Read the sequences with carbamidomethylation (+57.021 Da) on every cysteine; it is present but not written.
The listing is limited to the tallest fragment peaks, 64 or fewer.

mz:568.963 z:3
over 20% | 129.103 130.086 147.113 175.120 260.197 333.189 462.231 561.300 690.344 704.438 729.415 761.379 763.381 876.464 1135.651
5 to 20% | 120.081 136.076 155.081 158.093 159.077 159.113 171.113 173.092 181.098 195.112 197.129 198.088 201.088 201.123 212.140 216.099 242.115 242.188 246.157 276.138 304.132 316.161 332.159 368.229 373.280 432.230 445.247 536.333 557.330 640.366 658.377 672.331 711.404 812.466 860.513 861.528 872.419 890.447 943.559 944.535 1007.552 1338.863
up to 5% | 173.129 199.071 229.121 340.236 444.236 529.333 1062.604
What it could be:
1. KIDSLTASQAEVESAR	very high
Modified residues: none
Chemical formula: C70H121N21O28
Calculated monoisotopic mass: 1703.8690 Da
Share of listed intensity explained: 52%
Bonds covered: 11 of 15
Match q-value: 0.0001
Measured neutral mass: 1703.867 Da
Residues the ladder does not order: K1-I2, D3-L5, S8-Q9
Annotation:
155.081 TA-H2O internal
158.093 y1-NH3
159.077 AS internal
173.092 TA internal
173.129 SL-CO internal
175.120 y1
198.088 SQ-H2O internal
201.088 AE internal
201.123 SL internal
216.099 SQ internal
229.121 ID internal
242.188 b2
246.157 y2
316.161 y3-NH3
333.189 y3
462.231 y4
529.333 a5
557.330 b5
561.300 y5
640.366 b6-H2O
658.377 b6
672.331 y6-H2O
690.344 y6
711.404 b7-H2O
729.415 b7
761.379 y7
872.419 y8-NH3

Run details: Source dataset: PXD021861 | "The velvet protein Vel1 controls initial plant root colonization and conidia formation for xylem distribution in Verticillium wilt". The analysed material came from Verticillium dahliae JR2. Recorded for this sample: strain: JR2; material: mycelium; medium: potato dextrose medium; time: 72 h growth; extract: GFP-Trap affinity pull-down. Protein digestion was performed with trypsin. MS instrument: Q Exactive HF. Fragment m/z values are singly charged equivalents where a charge could be assigned, and as recorded otherwise.